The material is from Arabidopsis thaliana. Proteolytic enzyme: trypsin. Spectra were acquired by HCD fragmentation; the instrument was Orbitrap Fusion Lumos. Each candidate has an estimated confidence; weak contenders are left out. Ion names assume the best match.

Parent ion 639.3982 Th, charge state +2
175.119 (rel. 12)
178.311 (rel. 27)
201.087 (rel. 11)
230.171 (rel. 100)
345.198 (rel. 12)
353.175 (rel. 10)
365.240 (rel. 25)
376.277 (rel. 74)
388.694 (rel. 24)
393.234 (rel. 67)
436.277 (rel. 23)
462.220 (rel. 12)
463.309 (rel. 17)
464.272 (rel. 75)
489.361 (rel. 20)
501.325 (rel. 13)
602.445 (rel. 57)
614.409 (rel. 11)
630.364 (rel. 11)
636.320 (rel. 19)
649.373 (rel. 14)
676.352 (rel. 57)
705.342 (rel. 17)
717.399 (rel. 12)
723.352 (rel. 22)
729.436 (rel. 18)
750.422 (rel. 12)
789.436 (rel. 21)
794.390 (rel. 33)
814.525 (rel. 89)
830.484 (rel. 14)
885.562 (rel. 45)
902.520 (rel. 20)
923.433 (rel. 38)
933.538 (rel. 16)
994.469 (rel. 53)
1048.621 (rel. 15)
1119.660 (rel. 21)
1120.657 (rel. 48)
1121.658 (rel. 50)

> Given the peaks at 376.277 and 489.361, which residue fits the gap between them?
The spacing comes out at 113.084. That corresponds to leucine or isoleucine (L/I), residue mass 113.084.

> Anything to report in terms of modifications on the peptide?
Yes. On the peptide: a TMT 6/10/11-plex tag on the N-terminus and a TMT 6/10/11-plex tag on K7.

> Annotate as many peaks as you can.
- tag ion, 230.17
- y5, 814.53
- b2, 464.27
- y1, 376.28
- b1, 393.23
- y3, 602.45
- b4, 676.35
- y6, 885.56
- a1, 365.24
- a2, 436.28
- b5, 789.44
- y2, 489.36
- b6, 902.52

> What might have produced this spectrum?
(tmt)-YAPDLIK(tmt) - confident

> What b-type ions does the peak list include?
b1, b2, b4, b5 and b6.

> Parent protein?
DEAD-box ATP-dependent RNA helicase 40 (RH40, Q9SQV1), residues 790 to 796; number of other genes with the same peptide: 1.

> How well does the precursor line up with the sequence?
Error in ppm: +1.7 (calculated m/z 639.3971).

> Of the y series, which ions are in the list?
y1, y2, y3, y5 and y6.